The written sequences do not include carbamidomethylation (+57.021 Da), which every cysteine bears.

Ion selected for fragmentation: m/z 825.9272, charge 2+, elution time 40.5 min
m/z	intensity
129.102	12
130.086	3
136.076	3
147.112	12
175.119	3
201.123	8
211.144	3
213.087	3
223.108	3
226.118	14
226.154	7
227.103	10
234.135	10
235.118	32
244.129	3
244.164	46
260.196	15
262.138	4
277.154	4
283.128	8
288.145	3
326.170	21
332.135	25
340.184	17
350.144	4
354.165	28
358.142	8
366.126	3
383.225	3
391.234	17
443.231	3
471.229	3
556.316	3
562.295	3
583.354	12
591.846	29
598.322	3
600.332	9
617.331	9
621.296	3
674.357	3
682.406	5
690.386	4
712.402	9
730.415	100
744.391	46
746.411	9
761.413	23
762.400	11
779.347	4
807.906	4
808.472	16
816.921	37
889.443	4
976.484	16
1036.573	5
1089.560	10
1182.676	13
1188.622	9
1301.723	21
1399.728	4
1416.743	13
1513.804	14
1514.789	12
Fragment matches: 175.119 = y1+, 617.331 = y5+, 674.357 = y6+, 889.443 = y8+, 976.484 = y9+, 1089.560 = y10+, 1188.622 = y11+, 1301.723 = y12+, 1416.743 = y13+, 1513.804 = y14+, 235.118 = b2+, 350.144 = b3+, 562.295 = b5+, 762.400 = b7+, 1399.728 = y13-NH3+, 332.135 = b3-H2O+, 744.391 = b7-H2O+, 816.921 = p-H2O++, 326.170 = internal-PDL
Leading candidate: HPDLVISSQGSNQLR
Match probability: 0.99
Modifications: none; Calculated mass: 1649.8485 Da; Intensity explained: 36%; Backbone bonds with an ion: 10 of 14; Observed mass: 1649.840 Da

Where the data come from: enzyme=trypsin. Which instrument and fragmentation? Q Exactive HF and HCD.